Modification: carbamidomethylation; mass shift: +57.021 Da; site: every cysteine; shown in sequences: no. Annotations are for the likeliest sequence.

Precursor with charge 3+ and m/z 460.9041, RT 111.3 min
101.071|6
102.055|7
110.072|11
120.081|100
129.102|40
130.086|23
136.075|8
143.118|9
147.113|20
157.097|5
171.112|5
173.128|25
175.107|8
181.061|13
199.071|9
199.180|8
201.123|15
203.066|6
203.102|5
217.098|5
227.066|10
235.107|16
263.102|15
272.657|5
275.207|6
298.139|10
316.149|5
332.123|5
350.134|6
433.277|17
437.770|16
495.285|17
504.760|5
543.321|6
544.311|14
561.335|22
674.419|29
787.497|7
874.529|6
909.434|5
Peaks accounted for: y1 +K (147.113), y2 +K (275.207), y4 +SA (433.277), y5 +Q (561.335), y6 +L (674.419), y7 +L (787.497), y8 +S (874.529), y8++ (437.770), y9++ +D (495.285), y1-H2O (129.102), y1-NH3 (130.086), y5-H2O (543.321), y5-NH3 (544.311), y5-NH3++ (272.657), b2-H2O (227.066), a1 (102.055), int SL-CO (173.128), int SL (201.123), int DS (203.066), int DF-CO (235.107), int DF (263.102), int DSL-H2O (298.139), int DSL (316.149), int FDS-H2O (332.123), int FDS (350.134), Imm-Q (101.071), Imm-F (120.081)
Possible identities:
  EDFDSLLQSAKK, 99%
Theoretical neutral mass: 1379.6933 Da
Precursor mass error: -2.0 ppm
Intensity explained: 83%
Backbone bonds with an ion: 8 of 11
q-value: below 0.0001
Species: Homo sapiens
Order not shown by the fragments: E1-F3, S9-A10

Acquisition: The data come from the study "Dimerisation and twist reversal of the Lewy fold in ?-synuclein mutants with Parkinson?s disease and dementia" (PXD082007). The sample derives from Homo sapiens. Conditions of this sample: material: brain; extract: sarkosyl-insoluble fraction; clinical group: Parkinson's disease; method: label-free LC-MS/MS, Q Exactive Plus. The peptides result from digestion with trypsin. Fragmented using HCD.